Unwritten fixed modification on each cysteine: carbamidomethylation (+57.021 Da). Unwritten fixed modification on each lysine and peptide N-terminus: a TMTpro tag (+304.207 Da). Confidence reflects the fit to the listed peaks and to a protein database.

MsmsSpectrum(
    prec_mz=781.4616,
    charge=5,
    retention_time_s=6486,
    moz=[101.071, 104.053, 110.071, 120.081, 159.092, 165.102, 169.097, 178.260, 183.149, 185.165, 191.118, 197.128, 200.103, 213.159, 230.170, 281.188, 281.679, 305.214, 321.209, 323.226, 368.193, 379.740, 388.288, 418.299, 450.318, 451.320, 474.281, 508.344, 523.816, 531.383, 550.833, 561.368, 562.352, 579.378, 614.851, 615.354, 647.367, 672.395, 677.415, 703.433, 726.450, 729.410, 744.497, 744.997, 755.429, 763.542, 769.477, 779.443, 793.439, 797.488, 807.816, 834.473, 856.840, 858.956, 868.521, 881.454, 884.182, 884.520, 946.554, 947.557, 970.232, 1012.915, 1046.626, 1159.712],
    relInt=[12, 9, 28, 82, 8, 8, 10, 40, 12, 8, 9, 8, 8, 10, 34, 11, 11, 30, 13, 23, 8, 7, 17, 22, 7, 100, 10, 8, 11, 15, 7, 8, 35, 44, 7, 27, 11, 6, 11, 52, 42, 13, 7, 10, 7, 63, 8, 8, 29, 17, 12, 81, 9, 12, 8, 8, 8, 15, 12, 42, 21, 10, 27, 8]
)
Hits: {"LLGN[Deamidated]MIVIVLGHHLGKDFTPAAQAAFQK": "strong"}
Monoisotopic mass: 3902.2426 Da
Precursor mass error: +7.4 ppm
Bond coverage: 12 of 27
Observed mass: 3902.272 Da
Stretches of unproven order: G3-N4, V9-Q23
Peak labels: y(1) = 451.320, y(2) = 579.378, y(3) = 726.450, y(4) = 797.488, y(5) = 868.521, b(1) = 418.299, b(2) = 531.383, b(4) = 703.433, b(5) = 834.473, b(6) = 947.557, b(7) = 1046.626, b(8) = 1159.712, y(2)-H2O = 561.368, y(2)-NH3 = 562.352, y(2)-NH3++ = 281.679, int. PA = 169.097, int. IV-CO = 185.165, int. AQ = 200.103, int. IV = 213.159, int. PAAQ = 368.193, immonium Q = 101.071, immonium M = 104.053, immonium H = 110.071, immonium F = 120.081, whole tag = 305.214

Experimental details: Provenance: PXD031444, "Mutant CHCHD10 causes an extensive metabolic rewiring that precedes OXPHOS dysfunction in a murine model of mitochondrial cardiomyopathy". The origin of the sample is Mus musculus. Sample conditions: material: heart. Peptides were generated by digestion with trypsin. Instrument: Orbitrap Fusion Lumos, HCD.